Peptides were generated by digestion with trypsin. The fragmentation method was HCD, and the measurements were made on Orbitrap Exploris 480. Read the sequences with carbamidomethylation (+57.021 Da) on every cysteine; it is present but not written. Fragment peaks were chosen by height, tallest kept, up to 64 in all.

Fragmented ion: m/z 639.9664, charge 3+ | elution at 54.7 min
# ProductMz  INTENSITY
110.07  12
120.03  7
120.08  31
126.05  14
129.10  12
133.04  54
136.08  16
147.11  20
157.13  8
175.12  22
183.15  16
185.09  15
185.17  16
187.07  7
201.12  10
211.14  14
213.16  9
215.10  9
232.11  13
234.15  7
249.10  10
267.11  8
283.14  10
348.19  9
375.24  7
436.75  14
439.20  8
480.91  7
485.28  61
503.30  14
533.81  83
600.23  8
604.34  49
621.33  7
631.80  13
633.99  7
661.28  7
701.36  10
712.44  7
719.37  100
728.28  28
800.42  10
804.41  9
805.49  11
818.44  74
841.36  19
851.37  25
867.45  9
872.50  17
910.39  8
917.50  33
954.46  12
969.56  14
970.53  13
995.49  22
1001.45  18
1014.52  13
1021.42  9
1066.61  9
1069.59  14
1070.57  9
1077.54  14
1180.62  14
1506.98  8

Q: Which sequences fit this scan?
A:
1) FYQCEICVVDTQTVR - 99%

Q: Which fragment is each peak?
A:
imm F: 120.08
imm C(cam): 133.04
imm Y: 136.08
y1: 175.12
internal TV: 201.12
internal VD: 215.10
a2: 283.14
y3: 375.24
b3: 439.20
y4-H2O: 485.28
y4: 503.30
y5: 604.34
y6-H2O: 701.36
y6: 719.37
b5: 728.28
y7-H2O: 800.42
y7: 818.44
b6: 841.36
y8: 917.50
y9: 1077.54

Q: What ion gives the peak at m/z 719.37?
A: Identity of m/z 719.37: y6 - the last 6 residues (DTQTVR), charge 1+.

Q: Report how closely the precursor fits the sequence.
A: Calculated m/z: 639.9660; error: +0.7 ppm.